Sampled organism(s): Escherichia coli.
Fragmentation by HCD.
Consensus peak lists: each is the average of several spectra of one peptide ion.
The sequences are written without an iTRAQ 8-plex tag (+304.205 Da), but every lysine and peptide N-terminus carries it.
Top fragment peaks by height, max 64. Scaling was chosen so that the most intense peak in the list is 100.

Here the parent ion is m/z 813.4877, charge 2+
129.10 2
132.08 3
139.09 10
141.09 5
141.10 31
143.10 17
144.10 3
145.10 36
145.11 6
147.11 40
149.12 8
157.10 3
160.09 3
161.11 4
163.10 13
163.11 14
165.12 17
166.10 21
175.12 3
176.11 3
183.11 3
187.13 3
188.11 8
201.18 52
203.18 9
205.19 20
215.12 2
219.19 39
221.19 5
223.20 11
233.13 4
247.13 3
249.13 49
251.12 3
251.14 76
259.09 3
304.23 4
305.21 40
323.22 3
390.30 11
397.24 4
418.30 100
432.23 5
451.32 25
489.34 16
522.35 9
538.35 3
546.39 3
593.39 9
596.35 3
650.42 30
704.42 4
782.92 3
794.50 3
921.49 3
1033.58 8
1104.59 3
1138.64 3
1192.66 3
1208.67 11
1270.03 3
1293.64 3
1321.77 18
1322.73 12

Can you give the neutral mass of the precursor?
In daltons, 1624.961, from (m/z − 1.00728) × 2.

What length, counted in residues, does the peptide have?
It has 10 residues.

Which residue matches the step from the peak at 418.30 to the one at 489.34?
Here the gap is 71.04, a match for alanine (A) with its residue mass of 71.04.

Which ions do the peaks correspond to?
ion	m/z
y1 +K	451.32
y2 +A	522.35
y3 +A	593.39
y9	1208.67
b1 +I	418.30
b2 +A	489.34
b4 +TN	704.42
b7 +SEL	1033.58
a1	390.30
tag ion	305.21

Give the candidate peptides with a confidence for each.
IATNSELAAK
Posterior probability: 0.99

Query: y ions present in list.
y1, y2, y3 and y9.